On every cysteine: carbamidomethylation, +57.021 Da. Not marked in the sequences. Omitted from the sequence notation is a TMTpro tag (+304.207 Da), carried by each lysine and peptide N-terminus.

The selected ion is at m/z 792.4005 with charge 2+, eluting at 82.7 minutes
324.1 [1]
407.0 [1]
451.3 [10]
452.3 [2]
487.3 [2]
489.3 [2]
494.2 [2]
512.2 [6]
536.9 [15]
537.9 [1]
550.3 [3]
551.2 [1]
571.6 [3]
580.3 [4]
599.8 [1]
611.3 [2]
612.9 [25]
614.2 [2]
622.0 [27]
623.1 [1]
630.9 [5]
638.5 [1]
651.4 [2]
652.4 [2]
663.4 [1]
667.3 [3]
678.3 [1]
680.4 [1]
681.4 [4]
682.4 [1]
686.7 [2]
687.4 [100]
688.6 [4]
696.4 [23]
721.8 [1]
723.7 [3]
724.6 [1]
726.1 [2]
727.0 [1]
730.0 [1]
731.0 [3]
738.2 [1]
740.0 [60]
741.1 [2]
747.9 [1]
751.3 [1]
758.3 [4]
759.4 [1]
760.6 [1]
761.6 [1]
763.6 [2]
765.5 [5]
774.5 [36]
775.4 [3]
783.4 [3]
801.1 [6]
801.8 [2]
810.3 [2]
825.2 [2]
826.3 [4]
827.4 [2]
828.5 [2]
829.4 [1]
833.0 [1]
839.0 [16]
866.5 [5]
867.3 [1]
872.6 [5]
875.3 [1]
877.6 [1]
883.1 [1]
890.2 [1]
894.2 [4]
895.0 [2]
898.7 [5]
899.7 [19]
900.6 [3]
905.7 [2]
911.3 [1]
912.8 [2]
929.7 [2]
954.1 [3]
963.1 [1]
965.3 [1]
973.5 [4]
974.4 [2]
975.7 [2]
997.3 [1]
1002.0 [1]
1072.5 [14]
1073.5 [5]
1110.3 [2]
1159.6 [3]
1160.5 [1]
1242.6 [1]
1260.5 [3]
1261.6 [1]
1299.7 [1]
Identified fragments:
y5	512.2
y6 +V	611.3
y7 +F	758.3
b2 +AI	489.3
b5 +SSY	826.3
b6 +F	973.5
b7 +V	1072.5
b8 +S	1159.6
b9 +T	1260.5
y5-H2O	494.2
precursor-H2O^2	783.4
y7 iso1	759.4
b5 iso1	827.4
b6 iso1	974.4
b7 iso1	1073.5
b8 iso1	1160.5
b9 iso1	1261.6
Matches: {"AISSYFVSTMSS": 0.99}
Mods: only the fixed ones | Formula: C64[13C]7H111N13[15N]2O23S | Calculated monoisotopic mass: 1582.7874 Da | Mass error: -0.6 ppm | Bonds covered: 6 of 11 | Organism: Homo sapiens | Neutral mass: 1582.786 Da | Specificity: one end was not made by the enzyme | Residues whose order the peaks leave open: A1-I2, S3-Y5, M10-S12

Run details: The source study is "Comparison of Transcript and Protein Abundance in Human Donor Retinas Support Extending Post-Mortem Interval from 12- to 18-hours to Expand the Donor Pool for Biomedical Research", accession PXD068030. Organism(s): Homo sapiens. Retina punches were lysed in SDS/TEAB by bead beating and sonication, then S-Trap trypsin digested and TMTpro 16-plex labelled. The mixture was split into 20 online high-pH fractions, then run on low-pH 140-min RP LC on an Orbitrap Eclipse with SPS-MS3. The sample: material: retina (macular punch inferior to fovea); mixed in multiplex: post-mortem interval 12 h and 18 h, 7 donors; fraction: high pH fraction 31% acetonitrile. The digest was prepared with trypsin. MS/MS on Orbitrap Eclipse, fragmentation by CID. Fragment tolerance: 0.5 m/z.